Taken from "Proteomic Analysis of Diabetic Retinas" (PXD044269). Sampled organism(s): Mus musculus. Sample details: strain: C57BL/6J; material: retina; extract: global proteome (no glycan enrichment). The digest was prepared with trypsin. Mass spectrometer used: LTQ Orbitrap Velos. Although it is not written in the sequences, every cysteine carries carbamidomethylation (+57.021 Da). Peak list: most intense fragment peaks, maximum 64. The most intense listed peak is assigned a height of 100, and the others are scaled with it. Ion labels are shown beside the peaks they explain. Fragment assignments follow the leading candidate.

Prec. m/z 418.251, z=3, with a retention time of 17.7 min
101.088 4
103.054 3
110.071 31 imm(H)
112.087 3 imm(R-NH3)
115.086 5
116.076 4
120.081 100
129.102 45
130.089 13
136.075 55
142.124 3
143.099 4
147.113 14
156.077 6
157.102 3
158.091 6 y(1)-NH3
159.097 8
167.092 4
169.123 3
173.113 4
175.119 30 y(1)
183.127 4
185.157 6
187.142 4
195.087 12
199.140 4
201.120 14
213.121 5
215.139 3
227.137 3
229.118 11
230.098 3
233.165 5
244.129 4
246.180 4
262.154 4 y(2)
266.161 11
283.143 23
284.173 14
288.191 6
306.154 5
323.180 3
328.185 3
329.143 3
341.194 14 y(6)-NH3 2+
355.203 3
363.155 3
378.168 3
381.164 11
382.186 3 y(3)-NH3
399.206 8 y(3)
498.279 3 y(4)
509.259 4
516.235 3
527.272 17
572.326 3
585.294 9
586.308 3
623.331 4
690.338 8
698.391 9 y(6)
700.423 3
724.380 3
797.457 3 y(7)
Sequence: VKDLVLSVHSR
Probability correct: 0.99
Cleavages seen: 6 of 10 | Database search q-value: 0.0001 | Protein: Spliceosome associated factor 3, U4/U6 recycling protein (Sart3, Q9JLI8) | Position in protein: 361-371 | Species: Mus musculus | Measured neutral mass: 1251.731 Da | Order taken from the database: V1-L4, L6-S7